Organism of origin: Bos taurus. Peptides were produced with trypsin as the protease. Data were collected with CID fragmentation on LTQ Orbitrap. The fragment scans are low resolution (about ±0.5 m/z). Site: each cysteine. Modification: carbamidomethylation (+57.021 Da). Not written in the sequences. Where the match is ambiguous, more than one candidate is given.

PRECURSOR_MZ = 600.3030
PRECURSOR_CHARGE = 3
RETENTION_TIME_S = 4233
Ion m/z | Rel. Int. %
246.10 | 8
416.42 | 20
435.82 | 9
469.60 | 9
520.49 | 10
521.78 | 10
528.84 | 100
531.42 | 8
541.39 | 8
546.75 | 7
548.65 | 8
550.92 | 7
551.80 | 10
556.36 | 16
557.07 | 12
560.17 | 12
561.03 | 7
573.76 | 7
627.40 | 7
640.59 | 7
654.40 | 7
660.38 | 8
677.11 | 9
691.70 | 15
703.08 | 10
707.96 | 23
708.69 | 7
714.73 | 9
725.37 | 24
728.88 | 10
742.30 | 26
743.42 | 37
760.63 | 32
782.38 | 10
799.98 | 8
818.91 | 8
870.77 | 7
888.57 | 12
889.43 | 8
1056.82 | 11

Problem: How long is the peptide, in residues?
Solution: It contains 18 residues.

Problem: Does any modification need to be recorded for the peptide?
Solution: No, there is none to report.

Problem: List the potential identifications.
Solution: TVAIETQPAQGDGDAVAR
Est. probability: 99%

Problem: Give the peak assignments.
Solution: 246.10 is y2, 416.42 is y4, 435.82 is y9-H2O^2, 528.84 is y11^2, 531.42 is y5, 707.96 is y14^2, 725.37 is b7-H2O, 743.42 is b7, 760.63 is y8, 799.98 is y16^2, 888.57 is y9, 889.43 is y9 M+1, 1056.82 is y11

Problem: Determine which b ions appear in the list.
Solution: b7.

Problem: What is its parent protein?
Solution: Microtubule associated protein 6 (MAP6, E1B919), residues 58 to 75.

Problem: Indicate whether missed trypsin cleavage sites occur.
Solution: It has none.